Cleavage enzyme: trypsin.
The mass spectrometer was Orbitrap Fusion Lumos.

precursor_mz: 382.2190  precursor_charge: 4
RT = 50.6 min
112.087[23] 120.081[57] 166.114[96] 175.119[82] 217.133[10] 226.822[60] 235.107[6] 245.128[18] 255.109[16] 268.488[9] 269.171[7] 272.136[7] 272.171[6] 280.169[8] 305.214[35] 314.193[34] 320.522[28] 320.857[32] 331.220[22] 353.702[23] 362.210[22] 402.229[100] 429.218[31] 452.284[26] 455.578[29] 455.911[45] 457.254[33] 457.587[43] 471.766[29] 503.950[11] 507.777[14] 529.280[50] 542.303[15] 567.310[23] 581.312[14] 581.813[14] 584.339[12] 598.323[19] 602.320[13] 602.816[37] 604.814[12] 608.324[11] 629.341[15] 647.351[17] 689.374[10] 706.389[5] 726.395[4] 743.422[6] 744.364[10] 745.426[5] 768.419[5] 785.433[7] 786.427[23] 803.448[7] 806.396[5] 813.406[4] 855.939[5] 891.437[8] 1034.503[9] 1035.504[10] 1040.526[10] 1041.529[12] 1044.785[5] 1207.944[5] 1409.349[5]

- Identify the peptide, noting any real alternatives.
  [TMTpro]-FDRPFIDRR [99%]

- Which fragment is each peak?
  y(6)++ = 402.229, y(2)++ = 166.114, y(1) = 175.119, imm(F) = 120.081, y(8)-NH3++ = 529.280, intact tag = 305.214, y(2)-NH3 = 314.193, y(7)+++ isotope = 320.857, y(3)-NH3 = 429.218, y(7)-NH3++ = 471.766, y(7)+++ = 320.522, b(1) = 452.284, y(5)++ = 353.702, y(6)-NH3 = 786.427, imm(R-NH3) = 112.087, b(2) = 567.310, b(3)++ = 362.210, y(2) = 331.220, b(7)++ = 598.323, int. PF = 245.128, int. PFIDR = 629.341, y(4)-NH3 = 542.303, y(5)-NH3 = 689.374, int. PF-CO = 217.133, y(6)+++ = 268.488, y(4)++ = 280.169, y(6)-H2O = 785.433, int. DR = 272.136, y(6) = 803.448, y(5) = 706.389

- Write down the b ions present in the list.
  b1, b2, b3 and b7.

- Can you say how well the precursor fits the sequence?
  m/z (calc) = 382.2194; error = -1.1 ppm.

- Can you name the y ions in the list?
  y1, y2, y4, y5, y6 and y7.